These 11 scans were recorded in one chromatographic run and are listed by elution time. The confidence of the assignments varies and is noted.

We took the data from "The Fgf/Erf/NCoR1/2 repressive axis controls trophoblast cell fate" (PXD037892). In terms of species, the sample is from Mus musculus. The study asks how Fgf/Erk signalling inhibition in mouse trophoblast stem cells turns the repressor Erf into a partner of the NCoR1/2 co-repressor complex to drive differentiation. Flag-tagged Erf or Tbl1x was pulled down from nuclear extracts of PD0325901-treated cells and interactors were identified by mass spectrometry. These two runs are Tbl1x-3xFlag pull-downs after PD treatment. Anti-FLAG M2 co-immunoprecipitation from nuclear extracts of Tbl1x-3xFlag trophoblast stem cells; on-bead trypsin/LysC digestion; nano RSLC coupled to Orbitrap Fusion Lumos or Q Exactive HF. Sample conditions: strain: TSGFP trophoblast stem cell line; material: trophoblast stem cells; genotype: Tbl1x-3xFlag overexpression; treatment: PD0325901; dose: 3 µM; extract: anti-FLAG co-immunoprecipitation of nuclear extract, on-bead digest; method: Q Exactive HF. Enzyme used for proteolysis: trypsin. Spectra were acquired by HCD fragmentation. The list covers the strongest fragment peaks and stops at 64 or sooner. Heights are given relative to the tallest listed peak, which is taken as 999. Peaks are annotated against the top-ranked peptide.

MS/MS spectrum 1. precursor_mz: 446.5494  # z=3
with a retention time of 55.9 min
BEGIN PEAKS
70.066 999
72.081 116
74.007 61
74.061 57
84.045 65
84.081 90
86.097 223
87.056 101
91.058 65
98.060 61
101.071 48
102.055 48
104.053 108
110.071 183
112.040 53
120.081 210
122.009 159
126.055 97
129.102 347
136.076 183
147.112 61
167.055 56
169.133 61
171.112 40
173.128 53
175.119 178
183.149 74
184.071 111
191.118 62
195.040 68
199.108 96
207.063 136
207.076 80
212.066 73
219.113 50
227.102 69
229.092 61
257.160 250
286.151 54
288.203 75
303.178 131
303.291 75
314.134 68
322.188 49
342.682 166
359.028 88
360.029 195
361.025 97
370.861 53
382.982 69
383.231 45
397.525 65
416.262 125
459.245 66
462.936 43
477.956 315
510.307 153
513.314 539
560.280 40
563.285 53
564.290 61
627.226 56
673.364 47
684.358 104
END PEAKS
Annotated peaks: 175.12 = y1+ +R, 303.18 = y2+ +Q, 416.26 = y3+ +I, 513.31 = y4+ +P, 257.16 = y4++, 627.23 = b5+, 286.15 = y2-NH3+, 122.01 = a1+, 70.07 = immonium P, 74.06 = immonium T, 84.05 = immonium E-H2O, 84.08 = immonium K-NH3, 86.10 = immonium L/I, 101.07 = immonium Q, 102.06 = immonium E, 136.08 = immonium Y
Best match: C[+45.9877]GYKEPTPIQR - 0.85
Mass error: -0.3 ppm
Protein: Probable ATP-dependent RNA helicase DDX23 (Ddx23, D3Z0M9)
Residues: 408-418
Organism: Mus musculus
Neutral mass: 1336.626 Da

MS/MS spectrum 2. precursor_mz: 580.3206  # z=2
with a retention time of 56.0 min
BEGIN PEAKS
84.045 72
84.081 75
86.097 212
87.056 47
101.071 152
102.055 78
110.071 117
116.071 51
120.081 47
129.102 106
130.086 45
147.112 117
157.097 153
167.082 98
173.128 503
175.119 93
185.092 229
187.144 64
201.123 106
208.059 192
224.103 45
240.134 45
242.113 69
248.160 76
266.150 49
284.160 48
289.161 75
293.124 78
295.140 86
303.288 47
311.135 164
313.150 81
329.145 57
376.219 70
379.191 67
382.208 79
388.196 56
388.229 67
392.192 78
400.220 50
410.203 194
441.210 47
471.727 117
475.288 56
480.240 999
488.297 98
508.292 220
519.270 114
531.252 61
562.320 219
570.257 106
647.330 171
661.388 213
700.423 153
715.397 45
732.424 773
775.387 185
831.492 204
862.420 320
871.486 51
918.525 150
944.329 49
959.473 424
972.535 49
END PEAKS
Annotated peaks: 147.11 = y1+ +K, 248.16 = y2+ +T, 376.22 = y3+ +Q, 475.29 = y4+ +V, 562.32 = y5+ +S, 661.39 = y6+ +V, 732.42 = y7+ +A, 831.49 = y8+ +V, 918.53 = y9+ +S, 508.29 = y10++ +P, 242.11 = b3+ +SGP, 329.15 = b4+ +S, 129.10 = y1-H2O+, 130.09 = y1-NH3+, 715.40 = y7-NH3+, 224.10 = b3-H2O+, 311.14 = b4-H2O+, 410.20 = b5-H2O+, 266.15 = int. PSV-H2O, 284.16 = int. PSV, 84.05 = immonium Q-NH3, 84.08 = immonium K-NH3, 101.07 = immonium Q
Best match: SGPSVAVSVQTK - 0.99
Mass error: +1.9 ppm
Protein: WW domain-binding protein 11 (Wbp11, Q923D5)
Residues: 615-626
Organism: Mus musculus
Neutral mass: 1158.627 Da
Probably mixed in: SLPSQQMVNR (2+), giving 175.12 = y1+, 201.12 = b2+, 289.16 = y2+, 388.23 = y3+, 519.27 = y4+, 647.33 = y5+, 775.39 = y6+, 862.42 = y7+, 959.47 = y8+

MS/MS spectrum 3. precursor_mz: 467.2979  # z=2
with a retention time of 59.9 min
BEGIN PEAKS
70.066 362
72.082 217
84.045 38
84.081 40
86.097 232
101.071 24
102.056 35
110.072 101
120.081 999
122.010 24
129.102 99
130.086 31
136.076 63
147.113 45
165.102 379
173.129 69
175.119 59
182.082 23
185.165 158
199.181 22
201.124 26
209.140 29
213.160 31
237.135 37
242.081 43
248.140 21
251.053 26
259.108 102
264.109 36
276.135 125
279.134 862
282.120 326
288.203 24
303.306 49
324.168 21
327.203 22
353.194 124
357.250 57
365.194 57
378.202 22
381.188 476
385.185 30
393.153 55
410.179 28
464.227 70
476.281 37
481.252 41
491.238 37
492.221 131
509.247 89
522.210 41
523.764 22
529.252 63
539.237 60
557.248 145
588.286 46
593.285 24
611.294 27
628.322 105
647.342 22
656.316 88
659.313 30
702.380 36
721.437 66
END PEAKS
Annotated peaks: 147.11 = y1+ +K, 357.25 = y3+ +PL, 721.44 = y6+ +NLH, 213.16 = b2+ +VL, 327.20 = b3+ +N, 129.10 = y1-H2O+, 130.09 = y1-NH3+, 185.17 = a2+, 70.07 = immonium P, 72.08 = immonium V, 84.08 = immonium K-NH3, 86.10 = immonium L/I, 110.07 = immonium H
Best match: VLNLHPLK - 0.90
Mass error: +0.5 ppm
Protein: General transcription factor 3C polypeptide 1 (Gtf3c1, Q8K284)
Residues: 527-534
Organism: Mus musculus
Neutral mass: 932.581 Da

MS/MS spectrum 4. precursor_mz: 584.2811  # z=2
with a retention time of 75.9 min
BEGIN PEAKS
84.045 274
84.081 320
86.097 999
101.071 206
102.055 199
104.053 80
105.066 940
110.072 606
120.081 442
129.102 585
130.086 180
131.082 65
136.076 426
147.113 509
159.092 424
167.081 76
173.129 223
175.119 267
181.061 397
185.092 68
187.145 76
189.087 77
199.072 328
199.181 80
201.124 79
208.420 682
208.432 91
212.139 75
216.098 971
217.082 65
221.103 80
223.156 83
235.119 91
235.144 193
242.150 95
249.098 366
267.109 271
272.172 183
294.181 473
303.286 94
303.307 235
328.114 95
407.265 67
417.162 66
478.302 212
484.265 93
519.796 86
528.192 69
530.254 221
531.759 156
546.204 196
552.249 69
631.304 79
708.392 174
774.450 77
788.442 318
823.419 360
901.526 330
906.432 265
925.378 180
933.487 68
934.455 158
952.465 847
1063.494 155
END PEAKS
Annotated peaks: 147.11 = y1+ +K, 294.18 = y2+ +F, 407.27 = y3+ +I, 478.30 = y4+ +A, 708.39 = y6+ +TE, 823.42 = y7+ +D, 952.47 = y8+ +E, 216.10 = b2+ +SQ, 129.10 = y1-H2O+, 130.09 = y1-NH3+, 934.46 = y8-H2O+, 1063.49 = y9-NH3+, 531.76 = y9-H2O++, 199.07 = b2-NH3+, 328.11 = b3-NH3+, 417.16 = int. DTEA, 84.05 = immonium E-H2O, 84.08 = immonium K-NH3, 86.10 = immonium L/I, 101.07 = immonium Q, 102.06 = immonium E, 120.08 = immonium F
Best match: SQEDTEAIFK - 0.99
Mass error: +1.8 ppm
Protein: U3 small nucleolar RNA-associated protein 6 homolog (Utp6, Q8VCY6)
Residues: 454-463
Organism: Mus musculus
Neutral mass: 1166.548 Da

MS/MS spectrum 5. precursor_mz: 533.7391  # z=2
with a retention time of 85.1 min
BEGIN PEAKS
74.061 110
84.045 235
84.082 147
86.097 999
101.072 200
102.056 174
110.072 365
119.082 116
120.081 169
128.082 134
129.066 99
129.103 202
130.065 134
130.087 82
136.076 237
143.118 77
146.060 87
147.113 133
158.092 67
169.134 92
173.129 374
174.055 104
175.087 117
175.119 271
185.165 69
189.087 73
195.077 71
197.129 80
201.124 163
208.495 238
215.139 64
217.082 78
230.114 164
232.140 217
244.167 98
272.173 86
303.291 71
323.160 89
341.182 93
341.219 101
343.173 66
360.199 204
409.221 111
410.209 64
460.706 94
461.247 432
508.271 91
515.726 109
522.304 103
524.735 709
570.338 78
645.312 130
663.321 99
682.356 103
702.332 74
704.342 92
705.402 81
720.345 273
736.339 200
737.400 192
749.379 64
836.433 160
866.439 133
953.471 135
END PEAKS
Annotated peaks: 147.11 = y1+ +K, 244.17 = y2+ +P, 720.35 = y6+, 129.10 = y1-H2O+, 130.09 = y1-NH3+, 702.33 = y6-H2O+, 74.06 = a1+, 524.74 = prec-H2O++, 84.08 = immonium K-NH3, 86.10 = immonium L/I
Best match: TNMVDLC[+45.9877]PK - 0.90
Mass error: -1.9 ppm
Protein: Sentrin-specific protease 7 (Senp7, Q8BUH8)
Residues: 961-969
Organism: Mus musculus
Neutral mass: 1065.464 Da

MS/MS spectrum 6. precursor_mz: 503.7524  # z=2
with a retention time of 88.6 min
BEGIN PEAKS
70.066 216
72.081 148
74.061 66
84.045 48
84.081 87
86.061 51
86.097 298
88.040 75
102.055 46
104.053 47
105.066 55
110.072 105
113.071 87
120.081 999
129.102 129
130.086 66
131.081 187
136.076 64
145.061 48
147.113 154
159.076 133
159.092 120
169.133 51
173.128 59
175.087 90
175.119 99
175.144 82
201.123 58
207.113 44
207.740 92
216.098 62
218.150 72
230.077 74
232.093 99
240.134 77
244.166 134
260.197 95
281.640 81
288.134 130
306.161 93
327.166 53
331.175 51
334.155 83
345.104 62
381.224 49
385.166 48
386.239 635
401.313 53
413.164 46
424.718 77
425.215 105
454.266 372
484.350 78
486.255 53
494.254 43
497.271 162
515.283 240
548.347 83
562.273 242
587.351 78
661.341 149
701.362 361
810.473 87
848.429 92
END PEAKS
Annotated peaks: 147.11 = y1+ +K, 218.15 = y2+ +A, 386.24 = y4+ +PA, 515.28 = y5+ +E, 701.36 = y6+ +W, 848.43 = y7+ +F, 424.72 = y7++, 159.08 = b2+ +GT, 129.10 = y1-H2O+, 130.09 = y1-NH3+, 201.12 = y2-NH3+, 497.27 = y5-H2O+, 288.13 = b3-H2O+, 131.08 = a2+, 240.13 = int. PAA, 306.16 = int. FW-CO, 334.16 = int. FW, 70.07 = immonium P, 74.06 = immonium T, 84.05 = immonium E-H2O, 84.08 = immonium K-NH3, 102.06 = immonium E, 120.08 = immonium F, 159.09 = immonium W
Best match: GTFWEPAAK - 0.99
Mass error: -1.7 ppm
Protein: FIGNL1-interacting regulator of recombination and mitosis (Firrm, Q3TQQ9)
Residues: 819-827
Organism: Mus musculus
Neutral mass: 1005.490 Da

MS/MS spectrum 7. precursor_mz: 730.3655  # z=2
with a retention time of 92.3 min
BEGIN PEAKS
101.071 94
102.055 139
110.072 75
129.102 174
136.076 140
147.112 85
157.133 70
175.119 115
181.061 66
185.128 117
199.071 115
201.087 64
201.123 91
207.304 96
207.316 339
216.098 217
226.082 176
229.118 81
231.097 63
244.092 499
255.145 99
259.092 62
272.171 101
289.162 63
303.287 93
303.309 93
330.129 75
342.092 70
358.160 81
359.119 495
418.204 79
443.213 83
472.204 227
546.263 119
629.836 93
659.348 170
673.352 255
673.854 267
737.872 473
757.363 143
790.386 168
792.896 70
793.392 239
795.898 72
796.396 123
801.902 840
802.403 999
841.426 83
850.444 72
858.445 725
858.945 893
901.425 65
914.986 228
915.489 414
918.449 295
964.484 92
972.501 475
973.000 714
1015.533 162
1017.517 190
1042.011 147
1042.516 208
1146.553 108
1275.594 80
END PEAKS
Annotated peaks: 175.12 = y1+ +R, 289.16 = y2+ +N, 418.20 = y3+ +E, 546.26 = y4+ +Q, 659.35 = y5+ +L, 790.39 = y6+ +M, 918.45 = y7+ +Q, 1017.52 = y8+ +V, 1146.55 = y9+ +E, 1275.59 = y10+ +E, 185.13 = b2+ +IA, 443.21 = b4+ +EE, 1042.52 = b9+, 901.43 = y7-NH3+, 157.13 = a2+, 101.07 = immonium Q, 102.06 = immonium E
Best match: IAEEVQMLQENR - 0.90
Mass error: +1.9 ppm
Protein: Kinesin-like protein KIF14 (Kif14, L0N7N1)
Residues: 1097-1108
Organism: Mus musculus
Neutral mass: 1458.716 Da

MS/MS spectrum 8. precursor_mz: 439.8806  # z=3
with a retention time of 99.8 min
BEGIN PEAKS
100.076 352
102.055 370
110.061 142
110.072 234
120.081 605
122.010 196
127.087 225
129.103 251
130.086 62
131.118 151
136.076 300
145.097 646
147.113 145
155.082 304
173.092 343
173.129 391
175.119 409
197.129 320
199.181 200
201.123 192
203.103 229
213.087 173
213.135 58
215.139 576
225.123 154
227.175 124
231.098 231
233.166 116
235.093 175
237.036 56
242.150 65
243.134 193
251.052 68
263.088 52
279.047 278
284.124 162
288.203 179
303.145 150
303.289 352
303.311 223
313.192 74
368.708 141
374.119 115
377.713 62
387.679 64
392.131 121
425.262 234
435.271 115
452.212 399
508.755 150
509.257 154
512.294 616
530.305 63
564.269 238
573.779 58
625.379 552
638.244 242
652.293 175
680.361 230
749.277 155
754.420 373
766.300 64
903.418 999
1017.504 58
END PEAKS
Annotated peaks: 175.12 = y1+ +R, 288.20 = y2+ +L, 425.26 = y3+ +H, 213.14 = y3++, 512.29 = y4+ +S, 625.38 = y5+ +L, 313.19 = y5++, 754.42 = y6+ +E, 377.71 = y6++, 903.42 = y7+ +C[+45.9877], 452.21 = y7++, 508.76 = y8++ +I, 173.09 = b2+ +AT, 368.71 = y6-H2O++, 564.27 = y9-H2O++, 155.08 = b2-H2O+, 284.12 = b3-H2O+, 145.10 = a2+, 173.13 = int. LS-CO, 201.12 = int. LS, 203.10 = int. TE-CO, 213.09 = int. TE-H2O, 215.14 = int. EI-CO, 225.12 = int. EI-H2O, 231.10 = int. TE, 235.09 = int. IC[+45.9877]-CO, 243.13 = int. EI, 251.05 = int. C[+45.9877]E-CO, 263.09 = int. IC[+45.9877], 279.05 = int. C[+45.9877]E, 374.12 = int. EIC[+45.9877]-H2O, 392.13 = int. EIC[+45.9877], 102.06 = immonium E, 110.07 = immonium H, 509.26 = y8++ M+1
Best match: ATEIC[+45.9877]ELSHLR - 0.99
Mass error: -1.3 ppm
Protein: Origin recognition complex subunit 1 (Orc1, Q9Z1N2)
Residues: 708-718
Organism: Mus musculus
Neutral mass: 1316.620 Da

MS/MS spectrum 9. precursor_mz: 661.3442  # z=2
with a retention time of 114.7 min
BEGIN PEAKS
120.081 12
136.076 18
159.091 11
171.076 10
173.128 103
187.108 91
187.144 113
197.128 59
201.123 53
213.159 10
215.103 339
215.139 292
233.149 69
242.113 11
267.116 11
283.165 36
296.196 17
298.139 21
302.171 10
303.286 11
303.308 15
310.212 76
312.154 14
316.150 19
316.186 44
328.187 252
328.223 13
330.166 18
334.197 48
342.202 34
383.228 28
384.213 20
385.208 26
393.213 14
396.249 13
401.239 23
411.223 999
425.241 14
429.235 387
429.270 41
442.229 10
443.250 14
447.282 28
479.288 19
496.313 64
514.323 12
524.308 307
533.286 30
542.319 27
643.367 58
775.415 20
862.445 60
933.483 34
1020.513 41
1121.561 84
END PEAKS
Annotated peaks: 533.29 = y5+, 775.42 = y7+ +IE, 862.45 = y8+ +S, 933.48 = y9+ +A, 1020.51 = y10+ +S, 1121.56 = y11+ +T, 201.12 = b2+ +TV, 302.17 = b3+ +T, 442.23 = b5-H2O+, 173.13 = a2+
Best match: TVTSASIEGLMGR - 0.90
Mass error: +2.3 ppm
Protein: Nuclear receptor corepressor 2 (Ncor2, Q9WU42)
Residues: 1290-1302
Organism: Mus musculus
Neutral mass: 1320.674 Da

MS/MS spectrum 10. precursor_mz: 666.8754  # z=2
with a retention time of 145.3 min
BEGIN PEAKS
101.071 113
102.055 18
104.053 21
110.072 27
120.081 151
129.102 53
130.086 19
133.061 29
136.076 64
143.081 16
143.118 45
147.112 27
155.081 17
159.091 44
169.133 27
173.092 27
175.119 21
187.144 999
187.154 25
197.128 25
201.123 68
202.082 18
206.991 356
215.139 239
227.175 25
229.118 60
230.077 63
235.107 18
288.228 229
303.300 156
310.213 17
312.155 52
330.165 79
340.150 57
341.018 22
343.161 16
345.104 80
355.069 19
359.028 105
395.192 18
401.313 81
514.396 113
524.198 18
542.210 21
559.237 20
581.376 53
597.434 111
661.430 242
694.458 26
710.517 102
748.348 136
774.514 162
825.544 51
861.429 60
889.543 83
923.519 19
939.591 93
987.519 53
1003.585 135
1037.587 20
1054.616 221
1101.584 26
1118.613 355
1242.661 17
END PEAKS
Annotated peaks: nothing assigned
Best match: unidentified
Neutral mass: 1331.736 Da

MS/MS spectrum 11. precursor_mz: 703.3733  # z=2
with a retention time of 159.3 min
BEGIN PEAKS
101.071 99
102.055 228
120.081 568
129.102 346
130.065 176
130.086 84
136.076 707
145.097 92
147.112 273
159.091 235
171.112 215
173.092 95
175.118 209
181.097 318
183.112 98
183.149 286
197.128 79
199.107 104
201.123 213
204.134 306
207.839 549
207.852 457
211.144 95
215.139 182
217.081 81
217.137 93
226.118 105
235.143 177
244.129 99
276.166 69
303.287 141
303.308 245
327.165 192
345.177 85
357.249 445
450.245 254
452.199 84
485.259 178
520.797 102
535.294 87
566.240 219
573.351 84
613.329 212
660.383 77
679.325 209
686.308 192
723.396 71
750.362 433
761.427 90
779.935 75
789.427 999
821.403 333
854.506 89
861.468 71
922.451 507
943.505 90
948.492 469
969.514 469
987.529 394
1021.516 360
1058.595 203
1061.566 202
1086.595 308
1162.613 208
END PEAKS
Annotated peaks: 147.11 = y1+ +K, 357.25 = y3+ +PL, 861.47 = y7+, 948.49 = y8+ +S, 1061.57 = y9+ +L, 1162.61 = y10+ +T, 244.13 = b3+ +GSV, 345.18 = b4+ +T, 129.10 = y1-H2O+, 130.09 = y1-NH3+, 226.12 = b3-H2O+, 327.17 = b4-H2O+, 102.06 = immonium E
Best match: GSVTLSEIC[+45.9877]LPLK - 0.99
Mass error: -2.6 ppm
Protein: Anillin (Anln, Q8K298)
Residues: 799-811
Organism: Mus musculus
Neutral mass: 1404.732 Da
Probably mixed in: RVLGFSEPTVVTAALNC[+45.9877]VGK (3+), giving 204.13 = y2+, 452.20 = y4+, 566.24 = y5+, 573.35 = b5+, 660.38 = b6+, 679.33 = y6+, 750.36 = y7+, 789.43 = b7+, 821.40 = y8+, 922.45 = y9+, 987.53 = b9+, 1021.52 = y10+, 1086.60 = b10+